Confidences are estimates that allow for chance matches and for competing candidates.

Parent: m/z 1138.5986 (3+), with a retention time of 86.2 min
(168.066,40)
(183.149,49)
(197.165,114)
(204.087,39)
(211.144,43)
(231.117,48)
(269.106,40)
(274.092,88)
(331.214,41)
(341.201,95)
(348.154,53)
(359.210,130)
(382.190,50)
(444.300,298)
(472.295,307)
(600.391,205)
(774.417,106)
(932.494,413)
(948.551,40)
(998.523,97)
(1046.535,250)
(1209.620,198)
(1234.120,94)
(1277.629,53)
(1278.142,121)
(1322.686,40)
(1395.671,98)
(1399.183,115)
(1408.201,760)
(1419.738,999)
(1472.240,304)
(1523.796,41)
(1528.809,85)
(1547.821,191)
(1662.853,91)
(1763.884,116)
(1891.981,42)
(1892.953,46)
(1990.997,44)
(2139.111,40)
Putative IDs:
- KVMIKPYSPMTFVQTDKPIYNPGQTVQFR - 99%
Modified residues: none; Formula: C157H245N39O42S2; Calculated mass: 3412.7676 Da; Precursor error: +1.9 ppm; Backbone bonds with an ion: 13 of 28; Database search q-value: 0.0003; Source protein: Alpha-2-macroglobulin isoform X1 (LOC106612536, A0ABM3FAW8); Neutral mass: 3412.774 Da; Order not fixed by the main ion series: K1-M3, P6-Y7, P9-V13, I19-Y20, P22-R29
Fragment assignments:
m/z 211.144: b2-NH3+
m/z 231.117: internal VM
m/z 331.214: a3+
m/z 341.201: b3-H2O+
m/z 348.154: internal PYS
m/z 359.210: b3+
m/z 444.300: a4+
m/z 472.295: b4+
m/z 600.391: b5+
m/z 774.417: y13++
m/z 932.494: y8+
m/z 1046.535: y9+
m/z 1234.120: y21++
m/z 1277.629: y22++
m/z 1278.142: y22++ isotope
m/z 1322.686: y11+
m/z 1399.183: y24-NH3++
m/z 1419.738: y12+
m/z 1547.821: y13+
m/z 1662.853: y14+
m/z 1763.884: y15+
m/z 1891.981: y16+

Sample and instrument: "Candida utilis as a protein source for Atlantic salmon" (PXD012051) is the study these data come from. The sample analysed here came from Salmo salar. The sample: material: blood plasma. Digestion: trypsin. Instrument | Q Exactive.